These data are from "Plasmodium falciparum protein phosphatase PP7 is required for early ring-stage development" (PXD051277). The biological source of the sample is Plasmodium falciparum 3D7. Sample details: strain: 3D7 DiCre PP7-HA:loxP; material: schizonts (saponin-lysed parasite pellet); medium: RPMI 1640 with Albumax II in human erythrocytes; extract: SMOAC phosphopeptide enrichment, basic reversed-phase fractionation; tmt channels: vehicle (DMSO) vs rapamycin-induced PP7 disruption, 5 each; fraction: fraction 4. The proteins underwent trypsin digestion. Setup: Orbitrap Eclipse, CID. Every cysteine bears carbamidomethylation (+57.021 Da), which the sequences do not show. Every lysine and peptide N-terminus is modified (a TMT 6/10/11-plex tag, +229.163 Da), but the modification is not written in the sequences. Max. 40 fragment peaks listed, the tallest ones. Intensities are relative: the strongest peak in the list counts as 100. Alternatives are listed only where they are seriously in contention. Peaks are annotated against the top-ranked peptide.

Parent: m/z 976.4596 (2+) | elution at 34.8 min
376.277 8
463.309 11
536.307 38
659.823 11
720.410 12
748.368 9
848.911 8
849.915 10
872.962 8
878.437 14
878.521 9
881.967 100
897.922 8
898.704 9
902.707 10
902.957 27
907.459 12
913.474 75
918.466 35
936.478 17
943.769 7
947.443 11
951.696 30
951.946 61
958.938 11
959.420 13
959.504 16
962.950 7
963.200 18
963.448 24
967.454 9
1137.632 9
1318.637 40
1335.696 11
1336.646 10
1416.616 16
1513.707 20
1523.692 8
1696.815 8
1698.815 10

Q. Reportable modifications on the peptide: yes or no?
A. Yes, the peptide has phosphorylation on S3.

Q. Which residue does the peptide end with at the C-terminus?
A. Lysine (K).

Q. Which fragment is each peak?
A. 376.277 [y1 +K], 536.307 [y2 +C], 1137.632 [y5 +KED], 1416.616 [b7], 1335.696 [y7-H3PO4], 748.368 [y8-H3PO4++], 1318.637 [b7-H3PO4], 659.823 [b7-H3PO4++], 967.454 [parent-H2O++]

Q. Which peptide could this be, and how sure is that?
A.
1. ECS[+79.9663]EKEDCK (prob. 99%)

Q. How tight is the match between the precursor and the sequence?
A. That is an error of +0.5 ppm, since the calculated m/z is 976.4591.